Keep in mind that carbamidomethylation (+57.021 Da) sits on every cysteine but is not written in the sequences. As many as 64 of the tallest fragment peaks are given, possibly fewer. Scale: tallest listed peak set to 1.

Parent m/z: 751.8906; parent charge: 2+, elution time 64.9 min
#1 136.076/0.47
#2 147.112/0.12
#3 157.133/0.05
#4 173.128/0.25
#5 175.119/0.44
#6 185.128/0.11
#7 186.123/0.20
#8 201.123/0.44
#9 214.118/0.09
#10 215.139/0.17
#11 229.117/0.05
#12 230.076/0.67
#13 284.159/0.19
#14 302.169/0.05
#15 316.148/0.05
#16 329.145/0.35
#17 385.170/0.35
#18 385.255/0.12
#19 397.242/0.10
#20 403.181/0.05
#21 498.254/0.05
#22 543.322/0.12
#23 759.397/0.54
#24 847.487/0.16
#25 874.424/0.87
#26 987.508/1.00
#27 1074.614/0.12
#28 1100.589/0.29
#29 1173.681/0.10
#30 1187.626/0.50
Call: SDISLLDSESAPLR (0.98)
Elemental formula: C63H107N17O25
Monoisotopic mass: 1501.7624 Da
Error: +2.8 ppm
Matched intensity: 63%
Bond coverage: 8 of 13
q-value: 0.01
Precursor neutral mass: 1501.767 Da
Matched peaks: 175.119: y1, 385.255: y3, 543.322: y5, 759.397: y7, 874.424: y8, 987.508: y9, 1100.589: y10, 1187.626: y11, 316.148: b3, 403.181: b4, 385.170: b4-H2O, 498.254: b5-H2O, 173.128: int(IS-CO), 201.123: int(IS), 229.117: int(DI)

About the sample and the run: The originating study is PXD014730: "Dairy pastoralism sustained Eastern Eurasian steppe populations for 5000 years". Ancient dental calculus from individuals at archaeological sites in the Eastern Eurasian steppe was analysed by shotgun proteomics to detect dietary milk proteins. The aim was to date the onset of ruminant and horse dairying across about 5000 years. Recorded for this sample: organism: Homo sapiens (ancient); material: dental calculus; extract: demineralized, SP3 protein extraction. Enzyme: trypsin. The mass spectrometer was Q Exactive.